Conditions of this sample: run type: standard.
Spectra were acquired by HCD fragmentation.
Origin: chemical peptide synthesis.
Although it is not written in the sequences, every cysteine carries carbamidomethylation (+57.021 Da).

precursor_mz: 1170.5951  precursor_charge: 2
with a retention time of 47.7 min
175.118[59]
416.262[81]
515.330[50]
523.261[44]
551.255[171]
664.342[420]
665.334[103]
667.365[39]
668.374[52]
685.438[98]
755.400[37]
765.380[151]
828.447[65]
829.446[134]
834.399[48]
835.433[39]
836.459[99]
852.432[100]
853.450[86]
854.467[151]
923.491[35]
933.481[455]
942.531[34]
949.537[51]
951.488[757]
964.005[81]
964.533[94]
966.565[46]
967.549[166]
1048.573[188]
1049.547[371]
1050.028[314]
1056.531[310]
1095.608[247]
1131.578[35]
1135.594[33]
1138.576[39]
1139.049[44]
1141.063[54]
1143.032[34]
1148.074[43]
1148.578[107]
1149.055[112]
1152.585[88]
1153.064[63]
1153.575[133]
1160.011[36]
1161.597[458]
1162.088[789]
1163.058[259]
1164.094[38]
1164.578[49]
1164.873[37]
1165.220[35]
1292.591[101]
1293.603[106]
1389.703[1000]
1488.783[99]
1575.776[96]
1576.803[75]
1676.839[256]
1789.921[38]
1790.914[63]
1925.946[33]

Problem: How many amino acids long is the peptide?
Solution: It has 21 residues.

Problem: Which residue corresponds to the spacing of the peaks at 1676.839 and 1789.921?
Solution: The residue mass of leucine or isoleucine (L/I) is 113.084, which matches the gap of 113.082.

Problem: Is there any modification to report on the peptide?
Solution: No modifications to list.

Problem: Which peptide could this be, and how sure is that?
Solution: LDANHITSVPEDSFEGLVQLR, 99%

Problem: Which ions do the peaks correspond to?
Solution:
175.118 y1
416.262 y3
515.330 y4
523.261 a5
551.255 b5
664.342 b6
685.438 y6
765.380 b7
834.399 b8-18
852.432 b8
923.491 a9
933.481 b9-18
951.488 b9
964.005 y17^2+
1048.573 y9
1056.531 y19^2+
1161.597 precursor-18^2+
1162.088 precursor-17^2+
1292.591 b12
1293.603 b12 M+1
1389.703 y12
1488.783 y13
1575.776 y14
1676.839 y15
1789.921 y16
1790.914 y16 M+1

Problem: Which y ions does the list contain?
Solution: y1, y3, y4, y6, y9, y12, y13, y14, y15, y16, y17 and y19.

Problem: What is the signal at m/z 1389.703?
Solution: The peak at m/z 1389.703 is y12: the last 12 residues (PEDSFEGLVQLR), charge 1+.

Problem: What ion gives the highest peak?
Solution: The ion y12 accounts for m/z 1389.703: the last 12 residues (PEDSFEGLVQLR), charge 1+.

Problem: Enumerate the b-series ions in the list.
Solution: b5, b6, b7, b8, b9 and b12.